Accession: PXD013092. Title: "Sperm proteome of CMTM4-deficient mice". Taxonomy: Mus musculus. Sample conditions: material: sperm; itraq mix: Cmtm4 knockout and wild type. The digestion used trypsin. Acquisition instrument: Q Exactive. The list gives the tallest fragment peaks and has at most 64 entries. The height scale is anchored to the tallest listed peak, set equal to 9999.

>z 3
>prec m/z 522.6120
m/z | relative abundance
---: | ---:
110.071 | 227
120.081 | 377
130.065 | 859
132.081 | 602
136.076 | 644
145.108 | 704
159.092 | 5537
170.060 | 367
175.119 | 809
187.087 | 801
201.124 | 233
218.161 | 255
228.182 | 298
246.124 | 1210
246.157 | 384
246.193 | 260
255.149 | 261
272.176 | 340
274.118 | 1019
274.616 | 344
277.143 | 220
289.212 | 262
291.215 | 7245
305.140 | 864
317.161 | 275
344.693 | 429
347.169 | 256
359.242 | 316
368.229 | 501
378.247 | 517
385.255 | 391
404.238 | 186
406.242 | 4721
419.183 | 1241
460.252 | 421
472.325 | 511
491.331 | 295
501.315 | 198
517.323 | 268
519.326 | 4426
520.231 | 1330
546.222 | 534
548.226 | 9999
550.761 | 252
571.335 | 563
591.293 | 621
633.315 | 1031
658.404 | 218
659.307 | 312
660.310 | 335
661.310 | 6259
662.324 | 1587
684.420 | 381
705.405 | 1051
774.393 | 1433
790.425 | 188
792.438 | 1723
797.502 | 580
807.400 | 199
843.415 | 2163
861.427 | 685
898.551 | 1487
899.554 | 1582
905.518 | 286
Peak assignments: 291.215 [y1]; 406.242 [y2]; 519.326 [y3]; 705.405 [y4]; 792.438 [y5]; 905.518 [y6]; 305.140 [b1]; 419.183 [b2]; 548.226 [b3]; 661.310 [b4]; 774.393 [b5]; 861.427 [b6]; 501.315 [y3-H2O]; 344.693 [y4-NH3(2+)]; 843.415 [b6-H2O]; 277.143 [a1]; 520.231 [a3]; 633.315 [a4]; 201.124 [internal IS]; 246.124 [internal SW-CO]; 274.118 [internal SW]; 159.092 [Imm-W]; 145.108 [cleaved tag]
Candidate sequences:
- (itraq4)-C(cam)NEIISWLDK(itraq4) (confident, 99%)
Mods: an iTRAQ 4-plex tag on the N-terminus, carbamidomethylation on C1 and an iTRAQ 4-plex tag on K10
Chemical formula: C64[13C]6H112N16[15N]2O20S
Calculated monoisotopic mass: 1564.8163 Da
Precursor error: -1.4 ppm
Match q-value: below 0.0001
Protein: Heat shock cognate 71 kDa protein (Hspa8, P63017)
Residues: 574-583
Organism: Mus musculus
Residues the ladder does not order: none